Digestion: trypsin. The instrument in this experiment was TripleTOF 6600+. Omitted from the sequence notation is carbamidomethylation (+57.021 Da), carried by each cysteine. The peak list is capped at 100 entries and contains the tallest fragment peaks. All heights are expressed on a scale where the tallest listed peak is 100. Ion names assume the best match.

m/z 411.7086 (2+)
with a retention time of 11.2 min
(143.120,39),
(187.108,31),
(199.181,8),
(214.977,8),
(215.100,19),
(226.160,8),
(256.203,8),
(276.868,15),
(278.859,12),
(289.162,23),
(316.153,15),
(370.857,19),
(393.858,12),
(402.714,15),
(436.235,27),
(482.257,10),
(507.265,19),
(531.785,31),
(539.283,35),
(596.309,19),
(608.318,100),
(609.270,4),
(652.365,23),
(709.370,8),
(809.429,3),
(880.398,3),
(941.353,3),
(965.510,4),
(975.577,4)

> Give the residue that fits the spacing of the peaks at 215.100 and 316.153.
It works out to 101.053, which fits threonine (T) (residue mass 101.048).

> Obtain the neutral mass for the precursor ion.
With 1.00728 as the proton mass, (m/z − 1.00728) × 2 = 821.403 Da.

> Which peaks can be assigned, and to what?
y3 +GGR 289.162
y4 +F 436.235
y5 +A 507.265
y6 +T 608.318
b2 +DV 215.100
b3 +T 316.153
a2 187.108

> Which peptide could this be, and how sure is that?
DVTAFGGR
Match confidence: 98%

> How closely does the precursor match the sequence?
m/z calculated: 411.7089. Resulting error: -0.6 ppm.